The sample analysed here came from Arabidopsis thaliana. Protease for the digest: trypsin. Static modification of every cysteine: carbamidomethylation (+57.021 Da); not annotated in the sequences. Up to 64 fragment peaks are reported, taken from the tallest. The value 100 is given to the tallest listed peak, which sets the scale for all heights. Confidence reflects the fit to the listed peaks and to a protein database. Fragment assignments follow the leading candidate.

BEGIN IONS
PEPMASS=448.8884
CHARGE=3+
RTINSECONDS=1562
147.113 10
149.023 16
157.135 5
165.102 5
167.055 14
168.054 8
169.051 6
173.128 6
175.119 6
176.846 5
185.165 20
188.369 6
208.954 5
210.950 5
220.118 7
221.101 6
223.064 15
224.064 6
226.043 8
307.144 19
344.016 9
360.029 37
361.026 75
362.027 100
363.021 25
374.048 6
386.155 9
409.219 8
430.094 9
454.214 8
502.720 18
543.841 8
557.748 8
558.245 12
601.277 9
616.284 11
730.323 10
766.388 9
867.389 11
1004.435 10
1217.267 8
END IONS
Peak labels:
| m/z | ion |
|---|---|
| 147.113 | y1 +K |
| 307.144 | y2 +C |
| 454.214 | y3 +F |
| 601.277 | y4 +F |
| 730.323 | y5 +E |
| 867.389 | y6 +H |
| 1004.435 | y7 +H |
| 502.720 | y7^2 |
| 616.284 | y9^2 +VQ |
| 557.748 | y8-H2O^2 |
| 558.245 | y8-NH3^2 |
| 185.165 | a2 |
Possible peptides:
* LVQHHEFFCK, firm, 99%
Elemental formula: C62H89N17O15S
Matched intensity: 25%
Observed mass: 1343.643 Da